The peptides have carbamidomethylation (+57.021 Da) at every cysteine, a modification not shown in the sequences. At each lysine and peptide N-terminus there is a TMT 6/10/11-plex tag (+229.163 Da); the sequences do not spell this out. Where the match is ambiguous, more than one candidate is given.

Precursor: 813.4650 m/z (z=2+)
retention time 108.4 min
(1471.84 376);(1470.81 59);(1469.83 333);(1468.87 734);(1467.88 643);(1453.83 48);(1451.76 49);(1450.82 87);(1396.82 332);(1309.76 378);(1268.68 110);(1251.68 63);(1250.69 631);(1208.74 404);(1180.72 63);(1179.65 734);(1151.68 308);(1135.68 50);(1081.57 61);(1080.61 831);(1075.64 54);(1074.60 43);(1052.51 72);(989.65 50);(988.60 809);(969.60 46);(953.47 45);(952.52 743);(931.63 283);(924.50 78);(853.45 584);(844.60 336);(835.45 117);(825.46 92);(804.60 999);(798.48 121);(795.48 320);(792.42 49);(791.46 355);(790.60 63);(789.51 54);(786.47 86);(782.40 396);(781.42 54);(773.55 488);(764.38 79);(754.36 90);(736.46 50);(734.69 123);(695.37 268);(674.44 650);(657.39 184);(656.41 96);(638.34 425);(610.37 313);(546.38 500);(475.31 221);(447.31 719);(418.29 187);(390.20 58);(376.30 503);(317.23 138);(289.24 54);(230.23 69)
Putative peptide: STGYGSAVQVAK (firm)
Mods: only the fixed ones; Chemical formula: C66[13C]8H122N16[15N]2O22; Backbone bonds with an ion: 11 of 11; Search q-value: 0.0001
Labelled peaks: y1 at 376.30 | y3 at 546.38 | y4 at 674.44 | y5 at 773.55 | y6 at 844.60 | y7 at 931.63 | y8 at 988.60 | y9 at 1151.68 | y10 at 1208.74 | y11 at 1309.76 | b1 at 317.23 | b2 at 418.29 | b3 at 475.31 | b4 at 638.34 | b5 at 695.37 | b6 at 782.40 | b7 at 853.45 | b8 at 952.52 | b9 at 1080.61 | b10 at 1179.65 | b11 at 1250.69 | y4-H2O at 656.41 | y4-NH3 at 657.39 | b6-H2O at 764.38 | b7-H2O at 835.45 | a1 at 289.24 | a2 at 390.20 | a4 at 610.37 | a6 at 754.36 | a7 at 825.46 | a8 at 924.50 | a9 at 1052.51 | y2 or a3 at 447.31 | parent-H2O(2+) at 804.60 | b8 isotope at 953.47 | y8 isotope at 989.65 | b9 isotope at 1081.57 | b10 isotope at 1180.72 | b11 isotope at 1251.68

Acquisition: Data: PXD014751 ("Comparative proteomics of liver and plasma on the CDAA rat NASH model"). Source organism: Rattus norvegicus. The sample: strain: Han Wistar (RjHan:WI); time: 12 weeks on diet; diet: CDAA and CSAA animals mixed in one TMT plex. Digestion protease: trypsin. Which instrument and fragmentation? Orbitrap Fusion Lumos and CID. MS2 resolution: low (0.5 m/z tolerance).